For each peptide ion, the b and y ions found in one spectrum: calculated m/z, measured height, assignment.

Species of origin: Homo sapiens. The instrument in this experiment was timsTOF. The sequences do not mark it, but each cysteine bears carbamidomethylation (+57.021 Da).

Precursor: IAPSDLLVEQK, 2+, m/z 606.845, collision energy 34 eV
* 729.451  100 [y6]
* 710.408  95 [b7]
* 503.282  92 [y4]
* 597.324  85 [b6]
* 616.366  53 [y5]
* 844.477  50 [y7]
* 484.240  46 [b5]

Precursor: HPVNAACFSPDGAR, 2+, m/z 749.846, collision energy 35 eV
* 602.289  100 [y6]
* 448.230  96 [b4]
* 897.404  67 [b8]
* 590.305  57 [b6]
* 909.388  53 [y8]
* 519.267  52 [b5]
* 303.178  50 [y3]
* 1081.488  45 [b10]
* 750.335  41 [b7]
* 1361.627  41 [y13]
* 980.425  40 [y9]
* 1264.574  38 [y12]
* 515.257  32 [y5]
* 749.358  31 [y7]
* 1196.515  31 [b11]
* 334.187  26 [b3]
* 1165.505  25 [y11]
* 235.119  23 [b2]
* 1051.463  23 [y10]

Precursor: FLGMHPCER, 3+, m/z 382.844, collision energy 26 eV
* 561.245  100 [y4]
* 349.656  62 [y5(2+)]
* 304.162  30 [y2]
* 415.176  29 [y6(2+)]
* 443.687  27 [y7(2+)]
* 464.192  23 [y3]
* 886.366  23 [y7]
* 698.304  20 [y5]
* 829.344  15 [y6]
* 318.181  15 [b3]
* 500.229  9 [y8(2+)]

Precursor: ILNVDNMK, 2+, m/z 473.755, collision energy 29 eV
* 720.334  100 [y6]
* 341.218  52 [b3]
* 606.292  52 [y5]
* 833.419  50 [y7]
* 555.314  44 [b5]
* 392.196  31 [y3]
* 507.223  28 [y4]

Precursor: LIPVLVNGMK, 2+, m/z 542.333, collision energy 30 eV
* 857.491  100 [y8]
* 661.370  66 [y6]
* 548.286  33 [y5]
* 449.218  26 [y4]
* 227.175  24 [b2]
* 760.439  20 [y7]
* 335.175  13 [y3]
* 937.554  10 [b9]
* 423.297  8 [b4]

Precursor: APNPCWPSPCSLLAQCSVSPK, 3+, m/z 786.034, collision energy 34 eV
* 331.198  100 [y3]
* 876.424  96 [y8]
* 815.900  74 [y15(2+)]
* 805.387  73 [y7]
* 1446.708  65 [y13]
* 726.303  62 [b6]
* 723.858  61 [y13(2+)]
* 1094.503  59 [y19(2+)]
* 244.166  56 [y2]
* 989.508  51 [y9]
* 517.298  50 [y5]
* 1254.503  50 [b11]
* 910.388  46 [b8]
* 677.329  37 [y6]
* 823.356  33 [b7]

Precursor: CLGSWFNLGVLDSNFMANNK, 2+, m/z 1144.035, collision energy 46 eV
* 1252.599  100 [y11]
* 446.236  92 [y4]
* 375.199  79 [y3]
* 577.276  77 [y5]
* 1040.447  76 [y9]
* 724.345  74 [y6]
* 1536.748  67 [y14]
* 1134.540  61 [b10]
* 331.143  60 [b3]
* 925.420  51 [y8]
* 751.323  37 [b6]
* 1362.651  37 [b12]
* 1422.705  37 [y13]
* 1153.531  36 [y10]
* 838.388  35 [y7]
* 865.366  34 [b7]
* 978.450  30 [b8]
* 1449.683  30 [b13]
* 604.255  26 [b5]
* 1035.472  19 [b9]